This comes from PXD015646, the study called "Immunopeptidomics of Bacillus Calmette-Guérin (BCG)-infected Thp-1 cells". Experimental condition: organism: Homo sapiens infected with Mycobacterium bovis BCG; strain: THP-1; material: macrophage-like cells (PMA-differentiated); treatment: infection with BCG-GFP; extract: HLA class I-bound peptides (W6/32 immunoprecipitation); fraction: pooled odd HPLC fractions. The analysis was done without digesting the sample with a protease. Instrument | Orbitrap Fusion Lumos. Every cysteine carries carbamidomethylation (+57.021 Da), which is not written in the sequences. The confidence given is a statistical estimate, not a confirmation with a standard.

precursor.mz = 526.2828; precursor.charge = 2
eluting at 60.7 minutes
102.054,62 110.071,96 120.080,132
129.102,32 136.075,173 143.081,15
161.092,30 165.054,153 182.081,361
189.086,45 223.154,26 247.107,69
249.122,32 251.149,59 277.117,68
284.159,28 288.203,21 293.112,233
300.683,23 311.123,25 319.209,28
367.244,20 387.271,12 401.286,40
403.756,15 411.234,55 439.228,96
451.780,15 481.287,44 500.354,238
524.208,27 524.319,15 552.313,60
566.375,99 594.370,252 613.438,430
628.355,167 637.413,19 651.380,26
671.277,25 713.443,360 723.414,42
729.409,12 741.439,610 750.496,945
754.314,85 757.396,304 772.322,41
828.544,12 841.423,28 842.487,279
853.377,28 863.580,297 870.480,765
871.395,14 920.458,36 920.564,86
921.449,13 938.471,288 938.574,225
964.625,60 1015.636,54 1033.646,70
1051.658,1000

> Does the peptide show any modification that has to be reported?
None to report.

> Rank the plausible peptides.
IPRGGLFEY
Est. probability: 0.99
Next best: none found

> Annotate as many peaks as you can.
* 182.081 = y1
* 311.123 = y2
* 841.423 = y7
* 938.471 = y8
* 367.244 = b3
* 481.287 = b5
* 594.370 = b6
* 741.439 = b7
* 870.480 = b8
* 293.112 = y2-H2O
* 920.458 = y8-H2O
* 921.449 = y8-NH3
* 566.375 = a6
* 713.443 = a7
* 842.487 = a8
* 628.355 = int(PRGGLF)
* 102.054 = imm. E
* 120.080 = imm. F
* 136.075 = imm. Y
Likely interfering peptide: STLHLVLRL, 2+, precursor 526.33. Ions: b2 189.086, y2 288.203, y3 401.286, b4 439.228, y4 500.354, b5 552.313, y5 613.438, b6 651.380, y6 750.496, y7 863.580, b8 920.564, y8 964.625